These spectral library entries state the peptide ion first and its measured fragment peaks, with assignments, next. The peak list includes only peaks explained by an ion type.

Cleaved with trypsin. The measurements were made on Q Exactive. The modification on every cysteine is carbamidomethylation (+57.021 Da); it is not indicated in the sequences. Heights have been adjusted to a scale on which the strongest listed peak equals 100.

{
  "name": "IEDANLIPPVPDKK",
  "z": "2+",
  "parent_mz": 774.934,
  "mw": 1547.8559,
  "masses": [129.102, 147.113, 169.134, 197.129, 215.138, 243.134, 245.076, 275.208, 294.181, 299.172, 301.115, 341.182, 414.199, 430.158, 487.288, 506.262, 525.232, 526.215, 543.241, 634.357, 639.299, 656.329, 683.410, 762.454, 769.405, 780.461, 893.549],
  "heights": [9, 4, 5, 6, 8, 5, 5, 13, 6, 6, 8, 9, 5, 4, 29, 10, 6, 10, 8, 7, 6, 10, 4, 5, 4, 100, 9],
  "label": ["y1-H2O", "y1", "int(PV-CO)", "int(PV)", "a2", "b2", "int(ED)", "y2", "int(PPV)", "int(ANL)", "int(DAN)", "int(PDK)", "int(DANL)", "int(EDAN)", "y4", "int(PPVPD)", "b5-H2O", "b5-NH3", "b5", "int(PPVPDK)", "b6-NH3", "b6", "y6", "y7-H2O", "b7", "y7", "y8"]
}
Posterior probability: 99%